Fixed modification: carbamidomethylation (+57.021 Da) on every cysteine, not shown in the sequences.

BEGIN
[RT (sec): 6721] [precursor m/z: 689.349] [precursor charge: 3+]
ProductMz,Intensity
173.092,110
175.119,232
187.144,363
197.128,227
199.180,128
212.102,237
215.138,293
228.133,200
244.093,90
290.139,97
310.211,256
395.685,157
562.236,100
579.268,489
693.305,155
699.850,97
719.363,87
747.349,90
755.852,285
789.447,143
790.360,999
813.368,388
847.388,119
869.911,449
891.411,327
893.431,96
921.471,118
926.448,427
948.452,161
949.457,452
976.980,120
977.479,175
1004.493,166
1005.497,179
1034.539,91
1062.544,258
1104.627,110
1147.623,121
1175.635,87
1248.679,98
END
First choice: LTLLDQNEIITPNPCFR, carrying a sodium ion in place of a proton (+21.982 Da) at an undetermined site (90%)
Species: Ruegeria pomeroyi
Assigned peaks:
ion	m/z
y1	175.119
a2	187.144
b2-H2O	197.128
internal PN	212.102
b2	215.138
internal DQ	244.093
y4(2+)	290.139
b3-H2O	310.211
y6(2+)	395.685
y4-NH3	562.236
y4	579.268
y5	693.305
y12-NH3(2+)	747.349
y12(2+)	755.852
y6	790.360
y13(2+)	813.368
y14(2+)	869.911
y7	891.411
y15(2+)	926.448
b8	949.457
y16(2+)	976.980
y16(2+) isotope	977.479
y8	1004.493
y8 isotope	1005.497
a9	1034.539
b9	1062.544
a10	1147.623
b10	1175.635

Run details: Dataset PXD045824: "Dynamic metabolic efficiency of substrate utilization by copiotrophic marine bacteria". The study's record names Alteromonas macleodii and Ruegeria pomeroyi DSS-3. Sample conditions: strain: DSS-3; material: cells; medium: acetate. Digestion of the proteins employed trypsin. Mass spectrometer: Orbitrap Fusion.